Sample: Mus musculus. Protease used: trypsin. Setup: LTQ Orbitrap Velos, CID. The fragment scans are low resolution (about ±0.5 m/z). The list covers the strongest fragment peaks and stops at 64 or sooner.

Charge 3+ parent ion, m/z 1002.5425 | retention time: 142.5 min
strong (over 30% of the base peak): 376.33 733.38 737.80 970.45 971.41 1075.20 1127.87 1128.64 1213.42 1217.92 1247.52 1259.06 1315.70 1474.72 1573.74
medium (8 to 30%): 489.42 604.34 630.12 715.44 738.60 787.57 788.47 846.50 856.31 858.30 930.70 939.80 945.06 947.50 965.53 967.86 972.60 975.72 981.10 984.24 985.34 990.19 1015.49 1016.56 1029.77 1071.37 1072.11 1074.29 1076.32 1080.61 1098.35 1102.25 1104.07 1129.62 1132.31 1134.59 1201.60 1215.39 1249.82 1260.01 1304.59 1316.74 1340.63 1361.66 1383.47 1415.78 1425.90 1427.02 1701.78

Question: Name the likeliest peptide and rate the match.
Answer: (+229.16)-AGVLSQADYLNLVQC(+125.05)ETLEDLK(+229.16)
Reliability: 99%
Alternatives: none found

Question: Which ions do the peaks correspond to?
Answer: y1 at 376.33; y2 at 489.42; y3 at 604.34; y4-H2O at 715.44; y4 at 733.38; b12 2+ at 737.80; b13 2+ at 787.57; y5 at 846.50; b7 at 856.31; y6 at 947.50; b15 2+ at 965.53; b8 at 971.41; b8 iso1 at 972.60; y15 2+ at 1075.20; b17 2+ at 1080.61; b9 at 1134.59; b19 2+ at 1201.60; b10 at 1247.52; b20 2+ at 1259.06; y8 at 1304.59; b21 2+ at 1315.70; b11 at 1361.66; b12 at 1474.72; b13 at 1573.74; b14 at 1701.78

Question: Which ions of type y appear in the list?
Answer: y1, y2, y3, y4, y5, y6, y8 and y15.

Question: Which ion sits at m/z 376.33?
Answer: Ion: y1. m/z: 376.33. Corresponds to the last residue (K), charge 1+.

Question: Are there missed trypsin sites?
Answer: It has none.

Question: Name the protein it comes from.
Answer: V-type proton ATPase subunit d 1 (Atp6v0d1, P51863), residues 25 to 46.